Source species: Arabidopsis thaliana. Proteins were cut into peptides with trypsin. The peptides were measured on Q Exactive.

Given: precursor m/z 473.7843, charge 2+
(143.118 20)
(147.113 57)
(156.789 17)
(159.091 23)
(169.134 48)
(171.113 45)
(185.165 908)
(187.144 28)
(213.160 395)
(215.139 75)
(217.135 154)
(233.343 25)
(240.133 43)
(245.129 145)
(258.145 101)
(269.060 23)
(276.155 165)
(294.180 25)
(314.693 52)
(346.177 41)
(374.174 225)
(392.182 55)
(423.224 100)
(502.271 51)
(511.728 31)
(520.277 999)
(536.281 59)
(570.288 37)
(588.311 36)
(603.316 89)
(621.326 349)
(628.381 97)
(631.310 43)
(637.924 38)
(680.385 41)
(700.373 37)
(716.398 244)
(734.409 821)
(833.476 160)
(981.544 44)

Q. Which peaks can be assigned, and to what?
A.
y1 147.113
a2 185.165
LT-CO internal 187.144
b2 213.160
LT internal 215.139
PF-CO internal 217.135
PF internal 245.129
y2-H2O 258.145
y2 276.155
TPF internal 346.177
PFE internal 374.174
y3 423.224
y4-H2O 502.271
y4 520.277
y5-H2O 603.316
y5 621.326
y6-H2O 716.398
y6 734.409
y7 833.476

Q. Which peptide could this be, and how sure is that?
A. LVLTPFEK (near certain)

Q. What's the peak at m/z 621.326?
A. Identity of m/z 621.326: y5 - the last 5 residues (TPFEK), charge 1+.

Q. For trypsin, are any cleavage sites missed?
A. None present.

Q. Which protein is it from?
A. GTPase LSG1-1 (LSG1-1, Q9SHS8), residues 146 to 153 (not unique: other genes encoding it, 6).

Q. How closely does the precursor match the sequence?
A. The error is +0.6 ppm relative to the theoretical m/z of 473.7840.